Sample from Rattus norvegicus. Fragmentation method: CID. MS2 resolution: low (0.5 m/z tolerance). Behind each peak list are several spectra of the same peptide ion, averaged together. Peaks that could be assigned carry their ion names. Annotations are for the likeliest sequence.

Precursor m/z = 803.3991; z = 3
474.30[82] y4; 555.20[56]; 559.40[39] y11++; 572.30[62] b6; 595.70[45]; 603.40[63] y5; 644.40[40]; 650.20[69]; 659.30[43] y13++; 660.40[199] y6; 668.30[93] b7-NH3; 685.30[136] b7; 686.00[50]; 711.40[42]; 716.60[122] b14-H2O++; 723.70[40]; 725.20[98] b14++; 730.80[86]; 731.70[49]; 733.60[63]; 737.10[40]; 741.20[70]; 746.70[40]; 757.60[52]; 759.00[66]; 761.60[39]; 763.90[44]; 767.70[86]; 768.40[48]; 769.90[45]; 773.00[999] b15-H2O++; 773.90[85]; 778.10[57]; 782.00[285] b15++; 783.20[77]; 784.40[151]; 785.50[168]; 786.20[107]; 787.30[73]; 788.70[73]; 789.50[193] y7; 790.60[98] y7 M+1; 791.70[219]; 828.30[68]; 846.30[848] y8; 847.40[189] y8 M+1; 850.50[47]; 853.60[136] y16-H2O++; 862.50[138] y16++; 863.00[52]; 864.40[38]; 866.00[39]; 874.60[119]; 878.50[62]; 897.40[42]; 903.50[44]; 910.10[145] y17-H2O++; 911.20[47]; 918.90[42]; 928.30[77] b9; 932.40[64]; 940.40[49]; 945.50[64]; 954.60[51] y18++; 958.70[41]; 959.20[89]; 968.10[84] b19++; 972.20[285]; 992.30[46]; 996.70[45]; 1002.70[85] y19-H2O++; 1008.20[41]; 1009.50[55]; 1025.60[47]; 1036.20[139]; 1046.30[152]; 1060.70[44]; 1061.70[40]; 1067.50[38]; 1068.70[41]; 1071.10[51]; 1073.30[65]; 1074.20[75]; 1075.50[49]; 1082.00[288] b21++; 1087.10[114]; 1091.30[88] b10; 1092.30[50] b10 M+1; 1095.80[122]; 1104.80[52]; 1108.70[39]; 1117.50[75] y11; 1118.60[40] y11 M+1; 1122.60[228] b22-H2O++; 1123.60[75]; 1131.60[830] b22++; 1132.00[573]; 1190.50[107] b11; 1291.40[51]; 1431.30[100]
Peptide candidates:
1. AEVSNAIDQYVTGTIGEGEDLVK | 0.99
Monoisotopic mass: 2407.1755 Da | Share of listed intensity explained: 53% | Bonds covered: 15 of 22 | Species: Rattus norvegicus | Order not shown by the fragments: A1-N5, D8-Q9, G13-T14, D20-L21